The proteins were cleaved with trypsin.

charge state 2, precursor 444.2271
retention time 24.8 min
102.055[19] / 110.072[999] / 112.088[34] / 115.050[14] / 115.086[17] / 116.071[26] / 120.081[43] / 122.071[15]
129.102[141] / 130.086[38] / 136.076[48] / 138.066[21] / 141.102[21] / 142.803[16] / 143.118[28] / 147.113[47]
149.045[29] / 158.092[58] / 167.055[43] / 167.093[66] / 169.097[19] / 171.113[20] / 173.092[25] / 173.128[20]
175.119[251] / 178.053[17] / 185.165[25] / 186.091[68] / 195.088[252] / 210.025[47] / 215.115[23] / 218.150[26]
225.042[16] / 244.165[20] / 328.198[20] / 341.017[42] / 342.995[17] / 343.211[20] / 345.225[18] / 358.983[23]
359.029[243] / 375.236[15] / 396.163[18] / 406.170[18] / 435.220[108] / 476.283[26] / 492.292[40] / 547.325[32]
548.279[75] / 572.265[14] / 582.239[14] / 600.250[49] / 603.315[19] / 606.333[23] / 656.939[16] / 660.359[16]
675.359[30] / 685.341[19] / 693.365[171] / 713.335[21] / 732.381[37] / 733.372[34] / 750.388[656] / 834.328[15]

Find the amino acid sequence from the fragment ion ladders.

Precursor: m/z 444.2271; charge: 2+; neutral mass: 886.440 Da.

y ladder, read from the C-terminal end, beginning with water plus a proton (19.018):
y1 175.119: +156.101 = R
y3 345.225: +170.106 = a gap that may be A + V, or G + L/I (this step gives no order)
y4 492.292: +147.067 = F
y5 606.333: +114.041 = N
y6 693.365: +87.032 = S
y7 750.388: +57.023 = G
MH+ minus the last y ion: 137.06 = H

The b series is read from the N-terminus and starts from a proton (1.007):
b2 195.088: +194.081 = a gap that may be G + H (this step gives no order)
b4 396.163: +201.075 = a gap that may be N + S (this step gives no order)
b6 600.250: +204.087 = a gap that may be F + G (this step gives no order)
b7 713.335: +113.085 = L/I
MH+ - H2O - last b ion: 156.10 = R

The complement of y 345.225 lies 57.02 from b 600.250: G

The sequence assigned to this spectrum is HGSNFGIR, and its computed mass is 886.441 Da. The steps do not tell L from I, so the letters chosen there are not shown by the ladders.

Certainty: 99%
Matched peaks:
175.119,y1+
345.225,y3+
492.292,y4+
606.333,y5+
693.365,y6+
750.388,y7+
195.088,b2+
396.163,b4+
600.250,b6+
713.335,b7+
158.092,y1-NH3+
328.198,y3-NH3+
675.359,y6-H2O+
732.381,y7-H2O+
733.372,y7-NH3+
582.239,b6-H2O+
167.093,a2+
685.341,a7+
435.220,parent-H2O++
143.118,int GI-CO
171.113,int GI
406.170,int GSNF
110.072,immonium H
112.088,immonium R-NH3
120.081,immonium F